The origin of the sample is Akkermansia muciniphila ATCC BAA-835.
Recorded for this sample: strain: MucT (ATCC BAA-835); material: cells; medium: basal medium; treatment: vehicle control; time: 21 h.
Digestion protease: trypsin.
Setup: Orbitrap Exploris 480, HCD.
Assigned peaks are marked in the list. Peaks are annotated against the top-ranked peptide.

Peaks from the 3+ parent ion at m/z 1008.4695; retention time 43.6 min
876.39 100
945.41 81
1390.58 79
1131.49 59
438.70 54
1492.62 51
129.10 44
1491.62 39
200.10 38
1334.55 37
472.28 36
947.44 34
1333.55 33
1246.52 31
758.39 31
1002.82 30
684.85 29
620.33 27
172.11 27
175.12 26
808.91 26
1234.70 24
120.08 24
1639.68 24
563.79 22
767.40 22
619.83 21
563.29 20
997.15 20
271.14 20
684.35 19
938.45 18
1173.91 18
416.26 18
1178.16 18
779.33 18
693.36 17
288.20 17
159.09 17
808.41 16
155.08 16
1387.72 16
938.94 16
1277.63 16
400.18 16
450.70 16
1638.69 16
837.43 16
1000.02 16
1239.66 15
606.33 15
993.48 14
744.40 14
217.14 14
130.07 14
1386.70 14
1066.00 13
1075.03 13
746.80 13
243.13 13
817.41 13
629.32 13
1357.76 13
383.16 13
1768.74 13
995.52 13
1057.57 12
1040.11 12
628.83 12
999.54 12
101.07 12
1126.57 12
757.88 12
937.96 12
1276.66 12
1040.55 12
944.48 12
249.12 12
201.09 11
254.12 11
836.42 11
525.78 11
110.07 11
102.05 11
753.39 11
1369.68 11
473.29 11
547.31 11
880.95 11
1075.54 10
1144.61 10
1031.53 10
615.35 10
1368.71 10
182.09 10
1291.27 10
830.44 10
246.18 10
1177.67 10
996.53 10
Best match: none found